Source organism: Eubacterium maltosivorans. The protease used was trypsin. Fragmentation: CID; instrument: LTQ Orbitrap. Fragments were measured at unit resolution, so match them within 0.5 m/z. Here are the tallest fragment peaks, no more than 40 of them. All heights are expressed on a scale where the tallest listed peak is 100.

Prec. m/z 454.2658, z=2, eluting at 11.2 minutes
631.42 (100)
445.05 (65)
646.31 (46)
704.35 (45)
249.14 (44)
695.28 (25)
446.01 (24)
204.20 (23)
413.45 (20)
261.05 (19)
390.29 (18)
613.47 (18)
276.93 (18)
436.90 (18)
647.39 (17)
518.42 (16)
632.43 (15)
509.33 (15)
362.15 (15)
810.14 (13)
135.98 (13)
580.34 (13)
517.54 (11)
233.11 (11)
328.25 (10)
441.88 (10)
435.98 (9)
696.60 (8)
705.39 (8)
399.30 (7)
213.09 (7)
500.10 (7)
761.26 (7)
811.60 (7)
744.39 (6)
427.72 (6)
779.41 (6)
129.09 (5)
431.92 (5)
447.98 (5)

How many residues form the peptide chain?
The peptide is 8 residues long.

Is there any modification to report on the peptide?
No reportable modification.

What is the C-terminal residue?
It is lysine (K).

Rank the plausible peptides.
YILKGEGK (firm, 99%)

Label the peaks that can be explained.
129.09 → y1-18
204.20 → y2
249.14 → a2
362.15 → a3
390.29 → y4 or b3
445.05 → parent-18^2
518.42 → b4 or y5
613.47 → y6-18
631.42 → y6
632.43 → y6 M+1
704.35 → b6
705.39 → b6 M+1

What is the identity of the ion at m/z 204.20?
Peak m/z 204.20 -> y2: the last 2 residues (GK), charge 1+.